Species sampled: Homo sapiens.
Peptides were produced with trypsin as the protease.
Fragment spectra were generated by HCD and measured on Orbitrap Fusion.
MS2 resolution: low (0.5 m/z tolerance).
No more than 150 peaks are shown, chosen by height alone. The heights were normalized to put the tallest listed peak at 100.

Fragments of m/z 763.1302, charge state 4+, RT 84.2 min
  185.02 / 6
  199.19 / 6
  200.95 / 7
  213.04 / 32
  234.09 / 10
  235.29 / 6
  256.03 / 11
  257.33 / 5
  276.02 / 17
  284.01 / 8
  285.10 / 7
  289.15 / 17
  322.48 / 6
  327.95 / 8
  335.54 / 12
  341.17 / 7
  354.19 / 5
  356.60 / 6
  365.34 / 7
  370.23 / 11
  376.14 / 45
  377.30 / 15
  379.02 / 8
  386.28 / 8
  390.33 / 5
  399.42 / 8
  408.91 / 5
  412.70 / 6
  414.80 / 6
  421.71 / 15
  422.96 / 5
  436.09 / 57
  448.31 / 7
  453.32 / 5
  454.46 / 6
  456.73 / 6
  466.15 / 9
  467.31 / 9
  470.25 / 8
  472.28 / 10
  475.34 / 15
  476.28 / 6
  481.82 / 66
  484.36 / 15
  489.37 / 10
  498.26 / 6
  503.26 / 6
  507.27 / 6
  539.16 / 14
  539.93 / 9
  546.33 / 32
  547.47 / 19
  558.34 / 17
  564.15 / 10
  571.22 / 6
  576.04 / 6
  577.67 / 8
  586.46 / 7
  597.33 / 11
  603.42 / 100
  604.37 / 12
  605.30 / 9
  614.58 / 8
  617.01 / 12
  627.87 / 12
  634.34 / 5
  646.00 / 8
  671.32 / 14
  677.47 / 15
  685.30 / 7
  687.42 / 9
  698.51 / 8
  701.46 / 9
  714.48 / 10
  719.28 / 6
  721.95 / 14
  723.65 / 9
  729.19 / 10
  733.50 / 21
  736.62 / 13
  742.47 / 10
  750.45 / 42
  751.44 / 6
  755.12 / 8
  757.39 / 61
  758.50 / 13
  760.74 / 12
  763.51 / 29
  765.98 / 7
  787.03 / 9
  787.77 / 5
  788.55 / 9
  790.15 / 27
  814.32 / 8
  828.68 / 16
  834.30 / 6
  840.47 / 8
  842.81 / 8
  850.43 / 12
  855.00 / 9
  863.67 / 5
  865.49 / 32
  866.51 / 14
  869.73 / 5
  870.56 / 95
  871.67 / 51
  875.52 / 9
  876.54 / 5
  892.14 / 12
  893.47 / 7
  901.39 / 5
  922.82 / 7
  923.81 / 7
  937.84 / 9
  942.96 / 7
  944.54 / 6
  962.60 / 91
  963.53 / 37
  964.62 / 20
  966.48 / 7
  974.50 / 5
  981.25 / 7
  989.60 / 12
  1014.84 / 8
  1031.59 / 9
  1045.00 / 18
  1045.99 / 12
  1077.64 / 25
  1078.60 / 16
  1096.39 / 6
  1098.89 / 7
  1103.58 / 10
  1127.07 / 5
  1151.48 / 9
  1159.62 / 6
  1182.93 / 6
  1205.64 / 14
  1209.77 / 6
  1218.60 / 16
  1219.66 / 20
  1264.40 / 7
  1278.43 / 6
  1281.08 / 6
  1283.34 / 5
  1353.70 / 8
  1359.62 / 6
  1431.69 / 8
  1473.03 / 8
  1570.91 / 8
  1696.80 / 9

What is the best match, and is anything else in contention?
GKKASGDLIPWTVSEQFQDPDFGGLSGGR [0.99]

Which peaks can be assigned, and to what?
603.42 y7, 870.56 b9, 962.60 y10, 481.82 y10++, 757.39 b8, 436.09 b9++, 871.67 b9 isotope, 376.14 y4, 750.45 y8, 963.53 y10 isotope, 546.33 y6, 865.49 y9, 1077.64 y11, 733.50 y8-NH3, 1045.00 b19++, 289.15 y3, 1078.60 y11 isotope, 377.30 y4 isotope, 484.36 b10++, 1205.64 y12, 866.51 y9 isotope, 758.50 b8 isotope, 627.87 b12++, 604.37 y7 isotope, 489.37 y5, 472.28 b5 or y5-NH3, 1696.80 y16, 577.67 b11++, 1353.70 b13, 751.44 y8 isotope, 944.54 y10-H2O